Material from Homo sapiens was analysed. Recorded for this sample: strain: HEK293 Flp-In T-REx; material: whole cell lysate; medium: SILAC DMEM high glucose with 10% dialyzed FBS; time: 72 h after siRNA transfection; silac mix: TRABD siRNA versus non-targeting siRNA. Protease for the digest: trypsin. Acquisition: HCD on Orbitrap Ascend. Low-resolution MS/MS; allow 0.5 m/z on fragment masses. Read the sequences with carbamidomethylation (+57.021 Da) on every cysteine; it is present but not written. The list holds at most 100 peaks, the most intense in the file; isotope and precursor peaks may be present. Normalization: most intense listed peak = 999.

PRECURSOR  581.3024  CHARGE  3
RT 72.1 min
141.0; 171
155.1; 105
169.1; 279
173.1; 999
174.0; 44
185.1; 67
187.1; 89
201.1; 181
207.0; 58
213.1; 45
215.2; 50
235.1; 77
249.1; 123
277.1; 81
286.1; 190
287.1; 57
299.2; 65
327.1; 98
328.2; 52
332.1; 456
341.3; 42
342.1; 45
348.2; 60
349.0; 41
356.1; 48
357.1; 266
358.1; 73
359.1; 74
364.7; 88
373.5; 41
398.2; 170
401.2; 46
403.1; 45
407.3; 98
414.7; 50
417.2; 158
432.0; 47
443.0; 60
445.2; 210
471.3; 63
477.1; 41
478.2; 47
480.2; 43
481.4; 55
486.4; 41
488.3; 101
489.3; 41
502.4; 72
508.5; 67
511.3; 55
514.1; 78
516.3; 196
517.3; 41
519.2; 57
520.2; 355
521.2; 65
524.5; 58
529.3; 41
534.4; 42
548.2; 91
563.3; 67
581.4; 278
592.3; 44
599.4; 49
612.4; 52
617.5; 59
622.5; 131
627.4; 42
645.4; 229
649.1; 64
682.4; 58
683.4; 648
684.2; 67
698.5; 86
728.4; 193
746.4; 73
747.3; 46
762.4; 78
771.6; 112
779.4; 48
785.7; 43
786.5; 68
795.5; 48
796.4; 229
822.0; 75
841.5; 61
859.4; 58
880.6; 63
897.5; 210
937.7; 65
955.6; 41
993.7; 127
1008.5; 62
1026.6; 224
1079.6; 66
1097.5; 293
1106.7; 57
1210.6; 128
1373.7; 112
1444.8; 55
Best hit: SIPAYLAETLYYAMK[Label:13C(6)15N(2)]
ID confidence: high, 99%
Also possible: -
Mass error: -2.0 ppm
Backbone bonds with an ion: 13 of 14
Source protein: Annexin A5 (ANXA5, P08758)
Protein positions: 246-260
Taxon: Homo sapiens
Peak annotations:
a2	173.1
y5	683.4
y4	520.2
y9	1097.5
y3	357.1
y6	796.4
b6	645.4
y8	1026.6
y7	897.5
y2	286.1
b2	201.1
y10	1210.6
y11	1373.7
y13(2+)	771.6
y1	155.1
y3 iso1	358.1
y5 iso1	684.2
y4 iso1	521.2
y8-H2O	1008.5
y12	1444.8
y6-NH3	779.4
y5(2+)	342.1
a4	341.3
b6-H2O	627.4